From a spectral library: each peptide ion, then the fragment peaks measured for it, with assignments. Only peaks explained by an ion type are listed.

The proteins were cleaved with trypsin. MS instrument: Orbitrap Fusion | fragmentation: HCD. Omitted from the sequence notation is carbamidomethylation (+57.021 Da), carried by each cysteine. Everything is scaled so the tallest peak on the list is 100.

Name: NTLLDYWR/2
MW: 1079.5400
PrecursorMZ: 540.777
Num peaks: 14
136.076 35 Imm-Y
159.091 23 Imm-W
175.119 35 y1
188.103 35 a2
198.087 21 b2-H2O
216.098 49 b2
311.171 21 b3-H2O
312.155 12 b3-NH3
329.182 12 b3
361.197 8 y2
524.261 45 y3
639.288 54 y4
752.371 100 y5
865.454 88 y6
Confidence in the match: very high, 99%

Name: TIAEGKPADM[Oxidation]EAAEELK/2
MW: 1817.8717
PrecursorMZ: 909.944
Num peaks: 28
147.112 30 y1
187.144 87 a2
215.139 49 b2
258.108 23 internal AEG
260.197 42 y2
286.176 43 b3
297.155 22 internal EGK-H2O
315.166 18 internal EGK
371.229 11 y3-H2O
386.203 25 internal AEGK
387.224 8 a4
389.241 11 y3
397.208 10 b4-H2O
415.219 29 b4
454.229 17 b5-H2O
472.240 8 b5
518.282 13 y4
589.318 12 y5
600.335 25 b6
697.385 17 b7
702.834 8 y13²⁺
802.875 13 y15²⁺
872.438 13 y8-CH4SO
877.941 34 parent-CH4SO²⁺
936.430 15 y8
1155.551 71 y11-CH4SO
1219.549 100 y11
1404.658 13 y13
Confidence in the match: very high, 99%

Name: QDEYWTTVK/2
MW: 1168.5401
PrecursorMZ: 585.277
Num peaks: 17
129.102 35 y1-H2O
130.086 18 y1-NH3
136.075 100 Imm-Y
147.112 36 y1
159.091 16 Imm-W
226.082 5 b2-H2O
227.066 9 b2-NH3
244.092 9 b2
246.181 9 y2
347.229 10 y3
356.109 8 b3-NH3
448.276 23 y4
576.272 21 parent-H2O²⁺
616.343 5 y5-H2O
634.355 29 y5
797.418 12 y6
926.458 11 y7
Confidence in the match: very high, 99%

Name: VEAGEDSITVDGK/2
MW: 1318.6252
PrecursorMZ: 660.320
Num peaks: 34
129.066 5 internal AG
129.102 19 y1-H2O
130.086 10 y1-NH3
147.113 17 y1
173.092 6 internal EA-CO
183.076 7 internal EA-H2O
186.123 5 y2-H2O
187.071 11 internal GE
201.087 4 internal EA
201.123 100 a2
204.134 20 y2
215.139 4 internal IT
229.118 91 b2
258.108 7 internal EAG
284.160 3 internal SIT-H2O
298.139 4 internal DSI-H2O
300.155 9 b3
302.098 6 internal GED
302.172 3 internal SIT
316.150 4 internal DSI
319.161 27 y3
373.135 7 internal AGED
417.198 4 internal DSIT
418.229 15 y4
519.277 40 y5
632.361 8 y6
719.393 19 y7
834.420 25 y8
963.460 9 y9
1020.482 36 y10
1073.509 5 y11-H2O
1091.519 65 y11
1202.554 3 y12-H2O
1220.561 8 y12
Confidence in the match: very high, 99%

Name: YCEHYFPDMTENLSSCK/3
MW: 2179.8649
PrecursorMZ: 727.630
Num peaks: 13
307.143 32 y2
481.207 33 y4
556.709 15 b8²⁺
590.202 27 b4
708.335 25 y6
753.265 46 b5
837.377 64 y7
872.338 17 a6
900.333 100 b6
938.424 53 y8
1112.413 56 b8
1184.501 17 y10
1243.451 20 b9
Confidence in the match: very high, 99%